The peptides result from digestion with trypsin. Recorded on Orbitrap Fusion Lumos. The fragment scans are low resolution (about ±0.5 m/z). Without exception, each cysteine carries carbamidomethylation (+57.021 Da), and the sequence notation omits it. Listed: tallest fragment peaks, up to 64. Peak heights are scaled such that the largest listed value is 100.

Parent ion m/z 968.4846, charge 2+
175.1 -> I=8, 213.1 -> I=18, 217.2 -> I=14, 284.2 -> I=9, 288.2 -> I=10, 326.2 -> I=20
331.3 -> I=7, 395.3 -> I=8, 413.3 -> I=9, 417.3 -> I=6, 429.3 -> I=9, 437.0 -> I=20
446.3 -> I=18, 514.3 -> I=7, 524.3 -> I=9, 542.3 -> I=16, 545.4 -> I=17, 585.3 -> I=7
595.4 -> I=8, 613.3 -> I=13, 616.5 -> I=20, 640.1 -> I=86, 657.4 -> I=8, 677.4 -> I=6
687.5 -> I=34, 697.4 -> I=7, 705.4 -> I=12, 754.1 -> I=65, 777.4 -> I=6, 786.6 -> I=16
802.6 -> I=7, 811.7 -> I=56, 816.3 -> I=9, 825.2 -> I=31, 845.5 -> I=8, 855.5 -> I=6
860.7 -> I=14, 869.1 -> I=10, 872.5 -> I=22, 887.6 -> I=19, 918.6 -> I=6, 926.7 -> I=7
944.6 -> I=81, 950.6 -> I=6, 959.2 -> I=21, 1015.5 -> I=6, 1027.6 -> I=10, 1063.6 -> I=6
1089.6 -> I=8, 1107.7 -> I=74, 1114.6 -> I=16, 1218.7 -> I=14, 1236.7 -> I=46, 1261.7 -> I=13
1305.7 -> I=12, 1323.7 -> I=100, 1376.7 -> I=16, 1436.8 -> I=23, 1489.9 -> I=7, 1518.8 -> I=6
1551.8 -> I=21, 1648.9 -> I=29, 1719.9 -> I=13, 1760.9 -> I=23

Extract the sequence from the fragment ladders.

The precursor ion at m/z 968.4846 carries charge 2+, so its neutral mass is 1934.955 Da.

y ions, from the C-terminus, starting at water plus a proton (19.018):
y ion 331.3: +312.3 = tentatively R + R
y ion 446.3: +115.0 = D
y ion 545.4: +99.1 = V
y ion 616.5: +71.1 = A
y ion 687.5: +71.0 = A
y ion 786.6: +99.1 = V
y ion 887.6: +101.0 = T
y ion 944.6: +57.0 = G
y ion 1107.7: +163.1 = Y
y ion 1236.7: +129.0 = E
y ion 1323.7: +87.0 = S
y ion 1436.8: +113.1 = L/I
y ion 1551.8: +115.0 = D
y ion 1648.9: +97.1 = P
y ion 1719.9: +71.0 = A
From the last y ion to the intact peptide (MH+): 216.1 = a mass that would fit D + T, or E + S

In the b series, reading runs from the N-terminus and begins at a proton (1.007):
b2 217.2: +216.2 = a mass that would fit D + T, or E + S
b3 288.2: +71.0 = A
b ion 613.3: +325.1 = a gap (residues unknown)

From these steps alone: [gap 216.2]APDLSEYGTVAAVD[gap 312.3]. L = Leu or Ile.

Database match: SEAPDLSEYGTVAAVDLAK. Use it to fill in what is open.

216.2 Da is SE, whose residues add up to 216.075.
312.3 Da is LAK, whose residues add up to 312.216.
The peptide's calculated mass is 1934.947 Da.

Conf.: confident
Assigned peaks: 331.3 = y3 | 446.3 = y4 | 545.4 = y5 | 616.5 = y6 | 687.5 = y7 | 786.6 = y8 | 887.6 = y9 | 944.6 = y10 | 1107.7 = y11 | 1236.7 = y12 | 1323.7 = y13 | 1436.8 = y14 | 1551.8 = y15 | 1648.9 = y16 | 825.2 = y16(2+) | 1719.9 = y17 | 860.7 = y17(2+) | 217.2 = b2 | 288.2 = b3 | 613.3 = b6 | 429.3 = y4-NH3 | 926.7 = y10-H2O | 1089.6 = y11-H2O | 1218.7 = y12-H2O | 1305.7 = y13-H2O | 595.4 = b6-H2O | 585.3 = a6